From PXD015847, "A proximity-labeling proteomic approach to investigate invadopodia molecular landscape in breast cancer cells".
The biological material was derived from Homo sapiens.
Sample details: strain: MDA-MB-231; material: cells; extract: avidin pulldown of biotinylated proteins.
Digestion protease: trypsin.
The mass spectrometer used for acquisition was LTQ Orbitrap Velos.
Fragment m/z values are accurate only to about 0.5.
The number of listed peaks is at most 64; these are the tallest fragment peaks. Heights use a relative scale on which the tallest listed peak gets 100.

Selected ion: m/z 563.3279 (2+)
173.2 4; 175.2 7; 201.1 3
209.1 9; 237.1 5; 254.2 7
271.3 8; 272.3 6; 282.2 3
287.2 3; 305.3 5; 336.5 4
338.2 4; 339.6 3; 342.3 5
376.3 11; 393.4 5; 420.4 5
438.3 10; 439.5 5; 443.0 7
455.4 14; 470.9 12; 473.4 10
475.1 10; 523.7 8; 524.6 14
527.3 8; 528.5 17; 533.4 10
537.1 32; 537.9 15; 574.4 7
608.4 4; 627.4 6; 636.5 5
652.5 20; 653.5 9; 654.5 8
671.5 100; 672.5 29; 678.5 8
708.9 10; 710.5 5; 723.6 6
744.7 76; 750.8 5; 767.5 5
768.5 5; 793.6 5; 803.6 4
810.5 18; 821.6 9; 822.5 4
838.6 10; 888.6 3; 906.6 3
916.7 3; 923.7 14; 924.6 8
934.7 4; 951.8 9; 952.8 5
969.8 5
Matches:
1) (cam)-QLRPTGQLR, probability 0.70
2) something unlisted, probability 0.30
Labelled peaks: [(671.5, "y6"), (672.5, "y6 iso1"), (810.5, "y7-17 or a7"), (923.7, "y8-17 or a8"), (455.4, "b3"), (470.9, "y8^2"), (438.3, "b3-17"), (838.6, "b7"), (473.4, "y4"), (951.8, "b8"), (821.6, "b7-17"), (175.2, "y1"), (574.4, "y5"), (952.8, "b8 iso1"), (636.5, "b5-17"), (710.5, "b6"), (336.5, "y6^2"), (822.5, "b7-17 iso1"), (934.7, "b8-17"), (282.2, "b2-17")]